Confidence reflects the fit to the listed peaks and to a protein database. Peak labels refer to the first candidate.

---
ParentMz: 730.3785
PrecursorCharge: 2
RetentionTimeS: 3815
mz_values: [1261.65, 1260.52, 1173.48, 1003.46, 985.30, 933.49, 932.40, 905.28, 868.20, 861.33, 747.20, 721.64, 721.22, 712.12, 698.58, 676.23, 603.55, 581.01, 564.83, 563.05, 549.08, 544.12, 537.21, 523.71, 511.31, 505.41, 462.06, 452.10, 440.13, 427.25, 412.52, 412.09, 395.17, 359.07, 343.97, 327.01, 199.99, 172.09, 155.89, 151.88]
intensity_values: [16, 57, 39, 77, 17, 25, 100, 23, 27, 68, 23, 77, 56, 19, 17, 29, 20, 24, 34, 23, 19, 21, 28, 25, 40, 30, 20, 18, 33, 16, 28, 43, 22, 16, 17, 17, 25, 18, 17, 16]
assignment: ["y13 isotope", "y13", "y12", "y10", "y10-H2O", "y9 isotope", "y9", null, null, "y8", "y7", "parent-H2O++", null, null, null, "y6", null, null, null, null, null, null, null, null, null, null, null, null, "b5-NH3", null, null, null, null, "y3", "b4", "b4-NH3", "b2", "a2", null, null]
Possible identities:
#1 QASGLAANASETALR - 99%
Molecular formula: C59H102N20O23
Explained intensity: 53%
Bond coverage: 9 of 14

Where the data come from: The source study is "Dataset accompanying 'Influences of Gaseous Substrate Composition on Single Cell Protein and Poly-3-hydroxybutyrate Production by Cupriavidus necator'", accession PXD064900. Sample origin: Cupriavidus necator H16. Sample details: strain: H16 (ATCC 17699); material: cell pellet; medium: defined minimal medium DSM 55 modified. Proteins were subjected to digestion with trypsin. Mass spectrometer: Orbitrap Fusion Lumos. Fragment tolerance: 0.5 m/z.